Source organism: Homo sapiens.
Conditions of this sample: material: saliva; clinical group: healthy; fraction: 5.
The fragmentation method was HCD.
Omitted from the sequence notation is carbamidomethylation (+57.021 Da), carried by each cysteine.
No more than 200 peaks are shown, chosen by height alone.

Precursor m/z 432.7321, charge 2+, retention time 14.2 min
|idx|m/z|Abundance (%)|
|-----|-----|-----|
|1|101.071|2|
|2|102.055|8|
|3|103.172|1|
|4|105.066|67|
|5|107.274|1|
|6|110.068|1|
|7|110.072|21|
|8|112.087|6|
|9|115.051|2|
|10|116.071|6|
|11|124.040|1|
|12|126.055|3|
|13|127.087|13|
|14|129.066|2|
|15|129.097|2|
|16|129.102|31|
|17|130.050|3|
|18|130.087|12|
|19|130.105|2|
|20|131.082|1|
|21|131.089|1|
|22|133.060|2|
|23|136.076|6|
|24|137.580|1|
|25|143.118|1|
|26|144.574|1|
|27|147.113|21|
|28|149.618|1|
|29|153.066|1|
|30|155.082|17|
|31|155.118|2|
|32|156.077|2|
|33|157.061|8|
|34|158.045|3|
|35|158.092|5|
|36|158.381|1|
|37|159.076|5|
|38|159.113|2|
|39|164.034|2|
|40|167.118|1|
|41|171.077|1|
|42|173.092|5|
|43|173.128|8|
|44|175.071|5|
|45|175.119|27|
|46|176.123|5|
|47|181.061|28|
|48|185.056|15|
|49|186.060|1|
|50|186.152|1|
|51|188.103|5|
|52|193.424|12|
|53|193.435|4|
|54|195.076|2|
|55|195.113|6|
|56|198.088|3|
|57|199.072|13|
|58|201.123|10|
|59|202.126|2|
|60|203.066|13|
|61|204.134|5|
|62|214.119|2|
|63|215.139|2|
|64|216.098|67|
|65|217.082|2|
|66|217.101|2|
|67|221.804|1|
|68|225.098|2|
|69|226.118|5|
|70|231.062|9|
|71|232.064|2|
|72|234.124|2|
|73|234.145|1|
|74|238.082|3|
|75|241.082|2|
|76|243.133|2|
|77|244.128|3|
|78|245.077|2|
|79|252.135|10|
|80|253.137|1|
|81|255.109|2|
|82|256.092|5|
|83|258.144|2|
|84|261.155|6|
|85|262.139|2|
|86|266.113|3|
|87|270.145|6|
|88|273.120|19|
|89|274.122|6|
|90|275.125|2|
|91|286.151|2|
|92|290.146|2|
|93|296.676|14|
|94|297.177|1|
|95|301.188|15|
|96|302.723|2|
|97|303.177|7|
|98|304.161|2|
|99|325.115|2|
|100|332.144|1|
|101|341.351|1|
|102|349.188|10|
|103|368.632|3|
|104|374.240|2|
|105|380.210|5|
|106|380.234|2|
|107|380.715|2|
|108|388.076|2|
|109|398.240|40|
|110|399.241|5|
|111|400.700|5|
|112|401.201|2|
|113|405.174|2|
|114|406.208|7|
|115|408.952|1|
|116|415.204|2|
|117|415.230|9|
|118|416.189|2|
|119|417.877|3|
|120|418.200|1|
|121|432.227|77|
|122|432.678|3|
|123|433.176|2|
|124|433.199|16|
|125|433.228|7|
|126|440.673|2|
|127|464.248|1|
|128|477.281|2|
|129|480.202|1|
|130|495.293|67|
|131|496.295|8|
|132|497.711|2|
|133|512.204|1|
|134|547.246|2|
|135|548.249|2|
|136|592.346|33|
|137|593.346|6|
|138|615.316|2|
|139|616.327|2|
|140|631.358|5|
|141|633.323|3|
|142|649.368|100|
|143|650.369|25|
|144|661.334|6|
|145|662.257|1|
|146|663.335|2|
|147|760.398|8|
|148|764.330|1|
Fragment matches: 147.11: y1 | 204.13: y2 | 301.19: y3 | 398.24: y4 | 495.29: y5 | 592.35: y6 | 296.68: y6^2 | 649.37: y7 | 216.10: b2 | 273.12: b3 | 661.33: b7 | 129.10: y1-H2O | 130.09: y1-NH3 | 760.40: y8-NH3 | 198.09: b2-H2O | 199.07: b2-NH3 | 255.11: b3-H2O | 256.09: b3-NH3 | 188.10: a2 | 127.09: int(GP-CO) | 155.08: int(GP) | 167.12: int(PP-CO) | 195.11: int(PP) | 252.14: int(GPP) | 349.19: int(GPPP) | 101.07: immonium Q | 130.11: y1-H2O M+1 | 131.09: y1-NH3 M+1 | 217.10: b2 M+1 | 253.14: int(GPP) M+1 | 274.12: b3 M+1 | 275.13: b3 M+2 | 297.18: y6^2 M+1 | 399.24: y4 M+1 | 496.30: y5 M+1 | 593.35: y6 M+1 | 650.37: y7 M+1
Sequences that fit: {"SQGPPPPGK": "almost certain"}
Modifications: none; Elemental formula: C38H61N11O12; Calculated mass: 863.4501 Da; Measured neutral mass: 863.450 Da; Order taken from the database: S1-Q2